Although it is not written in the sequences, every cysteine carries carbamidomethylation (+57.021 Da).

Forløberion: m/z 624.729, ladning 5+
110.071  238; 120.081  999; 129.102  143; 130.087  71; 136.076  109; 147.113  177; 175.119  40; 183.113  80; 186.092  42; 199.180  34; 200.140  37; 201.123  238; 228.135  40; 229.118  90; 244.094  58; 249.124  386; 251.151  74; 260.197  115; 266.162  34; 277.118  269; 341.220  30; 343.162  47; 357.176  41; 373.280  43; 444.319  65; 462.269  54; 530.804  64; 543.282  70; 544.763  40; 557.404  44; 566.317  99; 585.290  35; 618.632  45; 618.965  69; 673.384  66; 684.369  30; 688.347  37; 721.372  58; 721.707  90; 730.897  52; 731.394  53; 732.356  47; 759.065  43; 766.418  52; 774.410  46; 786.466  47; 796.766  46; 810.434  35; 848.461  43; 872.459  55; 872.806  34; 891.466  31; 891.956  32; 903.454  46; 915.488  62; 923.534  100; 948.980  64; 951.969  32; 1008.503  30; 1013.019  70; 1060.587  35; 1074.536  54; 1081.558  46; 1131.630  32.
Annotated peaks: 147.113 y1, 260.197 y2, 373.280 y3, 444.319 y4, 557.404 y5, 786.466 y7, 923.534 y8, 462.269 y8 2+, 1060.587 y9, 530.804 y9 2+, 1131.630 y10, 566.317 y10 2+, 673.384 y12 2+, 730.897 y13 2+, 766.418 y14 2+, 891.466 y16 2+, 948.980 y17 2+, 1013.019 y18 2+, 1081.558 y19 2+, 721.372 y19 3+, 759.065 y20 3+, 796.766 y21 3+, 872.459 y23 3+, 915.488 y24 3+, 277.118 b2, 732.356 b6, 129.102 y1-H2O, 130.087 y1-NH3, 249.124 a2, 200.140 NL-CO internal, 201.123 EV-CO internal, 228.135 NL internal, 229.118 EV internal, 244.094 EN internal, 251.151 LH internal, 266.162 HK internal, 341.220 NLI internal, 343.162 VEN internal, 357.176 ENL internal, 110.071 imm H, 120.081 imm F, 136.076 imm Y, 721.707 y19 3+ iso1, 731.394 y13 2+ iso1
Proposed peptide: FEVENLILHKDYSADTLAHHNDIALLK
Est. probability: 99%
Modified residues: none
Molecular formula: C141H219N37O43
Monoisotopic mass: 3118.6087 Da
Bond coverage: 21 of 26
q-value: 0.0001
Protein match: Urokinase-type plasminogen activator (PLAU, P00749)
Protein positions: 254-280
Species: Homo sapiens
Residues whose order the peaks leave open: F1-E2, N5-L6, Y12-S13, T16-L17, N21-D22

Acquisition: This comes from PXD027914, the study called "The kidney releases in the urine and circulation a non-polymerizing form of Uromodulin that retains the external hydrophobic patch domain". The sample was prepared from Homo sapiens. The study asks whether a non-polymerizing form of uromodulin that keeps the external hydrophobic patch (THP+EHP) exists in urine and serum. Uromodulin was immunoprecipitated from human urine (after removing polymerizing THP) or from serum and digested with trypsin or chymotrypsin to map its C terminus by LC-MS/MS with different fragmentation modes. Recorded for this sample: material: urine; method: Orbitrap Exploris 480, FAIMS 3 compensation voltages, 180 min gradient. Proteolytic enzyme: trypsin. Fragmented using HCD.